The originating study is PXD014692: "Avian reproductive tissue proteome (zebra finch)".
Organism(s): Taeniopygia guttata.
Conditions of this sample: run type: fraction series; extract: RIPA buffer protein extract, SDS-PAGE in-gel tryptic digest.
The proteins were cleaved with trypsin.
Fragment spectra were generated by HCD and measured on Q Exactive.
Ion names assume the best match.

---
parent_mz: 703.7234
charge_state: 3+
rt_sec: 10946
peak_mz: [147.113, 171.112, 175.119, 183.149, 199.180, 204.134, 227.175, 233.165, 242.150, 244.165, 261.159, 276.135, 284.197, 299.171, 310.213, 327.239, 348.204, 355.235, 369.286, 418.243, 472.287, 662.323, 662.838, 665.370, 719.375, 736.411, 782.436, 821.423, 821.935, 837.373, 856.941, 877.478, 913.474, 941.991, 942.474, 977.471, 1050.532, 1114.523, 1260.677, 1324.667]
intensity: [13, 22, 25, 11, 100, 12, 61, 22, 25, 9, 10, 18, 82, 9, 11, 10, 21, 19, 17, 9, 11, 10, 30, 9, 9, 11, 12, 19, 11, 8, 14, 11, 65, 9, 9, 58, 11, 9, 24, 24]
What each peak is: 175.119 -> y1, 977.471 -> y9, 1114.523 -> y10, 1324.667 -> y12, 662.838 -> y12^2, 719.375 -> y13^2, 821.423 -> y15^2, 856.941 -> y16^2, 941.991 -> y18^2, 227.175 -> b2, 284.197 -> b3, 913.474 -> y9-CH4SO, 1050.532 -> y10-CH4SO, 199.180 -> a2, 171.112 -> internal LG, 233.165 -> internal FL-CO, 242.150 -> internal GLA, 261.159 -> internal FL, 276.135 -> internal AGF, 299.171 -> internal GLAG, 348.204 -> internal PLH, 355.235 -> internal LGLA
Putative IDs:
#1 LLGLAGFLPLHPM[Oxidation]TVTGAER (prob. 90%)
PTMs: oxidation on M13; Calculated mass: 2108.1452 Da; Error: +1.5 ppm; Share of listed intensity explained: 76%; Backbone bonds with an ion: 9 of 19; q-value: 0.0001; Protein: Small ribosomal subunit protein bS16m (MRPS16, A0A674GNU3); Residues: 89-108; Protein's organism: Taeniopygia guttata